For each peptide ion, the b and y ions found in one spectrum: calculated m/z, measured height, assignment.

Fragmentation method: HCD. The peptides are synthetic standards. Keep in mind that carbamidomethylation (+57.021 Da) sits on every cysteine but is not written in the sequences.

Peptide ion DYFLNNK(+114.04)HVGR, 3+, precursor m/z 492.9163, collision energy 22
m/z 232.140, Int. 20 "y2"
m/z 279.098, Int. 170 "b2"
m/z 331.209, Int. 10 "y3"
m/z 412.728, Int. 30 "y6^2+"
m/z 426.166, Int. 50 "b3"
m/z 468.268, Int. 20 "y4"
m/z 469.749, Int. 190 "y7^2+"
m/z 526.291, Int. 380 "y8^2+"
m/z 599.826, Int. 999 "y9^2+"
m/z 681.357, Int. 20 "y10^2+"

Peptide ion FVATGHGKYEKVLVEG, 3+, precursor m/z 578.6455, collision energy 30
m/z 205.082, Int. 60 "y2"
m/z 247.144, Int. 300 "b2"
m/z 304.150, Int. 50 "y3"
m/z 318.181, Int. 30 "b3"
m/z 417.234, Int. 30 "y4"
m/z 481.248, Int. 10 "b9^2+"
m/z 629.843, Int. 40 "y11^2+"
m/z 658.354, Int. 60 "y12^2+"
m/z 659.351, Int. 30 "b12^2+"
m/z 708.878, Int. 120 "y13^2+"
m/z 715.893, Int. 30 "b13^2+"
m/z 744.396, Int. 999 "y14^2+"
m/z 765.427, Int. 60 "b14^2+"
m/z 793.930, Int. 140 "y15^2+"
m/z 829.949, Int. 10 "b15^2+"
m/z 936.504, Int. 20 "y8"
m/z 1121.620, Int. 30 "y10"

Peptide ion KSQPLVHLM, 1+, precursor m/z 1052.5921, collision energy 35
m/z 216.134, Int. 70 "b2"
m/z 263.142, Int. 100 "y2"
m/z 344.193, Int. 370 "b3"
m/z 400.201, Int. 999 "y3"
m/z 441.246, Int. 30 "b4"
m/z 499.270, Int. 210 "y4"
m/z 554.330, Int. 280 "b5"
m/z 612.354, Int. 30 "y5"
m/z 653.398, Int. 669 "b6"
m/z 709.407, Int. 779 "y6"
m/z 790.457, Int. 799 "b7"
m/z 903.541, Int. 549 "b8"
m/z 924.497, Int. 90 "y8"

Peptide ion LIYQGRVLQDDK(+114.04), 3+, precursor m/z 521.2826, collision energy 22
m/z 227.175, Int. 190 "b2"
m/z 261.156, Int. 40 "y1"
m/z 376.183, Int. 30 "y2"
m/z 390.239, Int. 20 "b3"
m/z 491.210, Int. 30 "y3"
m/z 522.775, Int. 70 "y8^2+"
m/z 586.805, Int. 70 "y9^2+"
m/z 619.268, Int. 20 "y4"
m/z 668.336, Int. 999 "y10^2+"
m/z 724.878, Int. 130 "y11^2+"
m/z 830.488, Int. 10 "b7"
m/z 1044.543, Int. 20 "y8"